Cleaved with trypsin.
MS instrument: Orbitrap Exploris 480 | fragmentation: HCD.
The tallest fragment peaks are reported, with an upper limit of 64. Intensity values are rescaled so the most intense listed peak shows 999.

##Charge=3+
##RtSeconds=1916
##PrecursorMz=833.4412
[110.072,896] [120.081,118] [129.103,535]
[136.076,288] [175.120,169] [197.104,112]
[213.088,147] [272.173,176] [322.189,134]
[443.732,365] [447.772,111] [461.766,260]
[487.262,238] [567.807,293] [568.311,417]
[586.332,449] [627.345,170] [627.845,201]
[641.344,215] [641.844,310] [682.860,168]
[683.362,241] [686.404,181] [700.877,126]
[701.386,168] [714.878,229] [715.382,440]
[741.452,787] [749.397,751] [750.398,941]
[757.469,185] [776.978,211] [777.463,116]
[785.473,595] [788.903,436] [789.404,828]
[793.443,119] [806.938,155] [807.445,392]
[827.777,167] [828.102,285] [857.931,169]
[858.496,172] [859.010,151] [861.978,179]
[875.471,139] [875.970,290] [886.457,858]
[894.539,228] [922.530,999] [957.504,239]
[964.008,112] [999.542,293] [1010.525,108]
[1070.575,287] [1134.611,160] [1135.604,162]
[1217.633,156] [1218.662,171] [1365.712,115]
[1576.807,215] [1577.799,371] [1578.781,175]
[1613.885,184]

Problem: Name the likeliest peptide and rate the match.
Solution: GRLPVYVHPDFFALHYVSQPR
P(correct): 0.99

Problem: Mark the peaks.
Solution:
mz,ion
110.07,immonium H
120.08,immonium F
136.08,immonium Y
175.12,y1
197.10,b2-NH3
213.09,int(PD)
272.17,y2
322.19,int(ALH)
443.73,y7^2+
461.77,b8^2+
487.26,y4
567.81,b10^2+
586.33,y5
641.34,b11^2+
641.84,b11^2+ isotope
682.86,y11^2+
683.36,y11^2+ isotope
686.40,b6
714.88,b12^2+
749.40,y6
750.40,b13^2+
785.47,b7
788.90,y13^2+
789.40,y13^2+ isotope
806.94,b14^2+
827.78,precursor-NH3^3+
875.47,b15^2+
875.97,b15^2+ isotope
886.46,y7
894.54,a8
922.53,b8
999.54,y8
1070.58,y9
1134.61,b10
1576.81,y13
1577.80,y13 isotope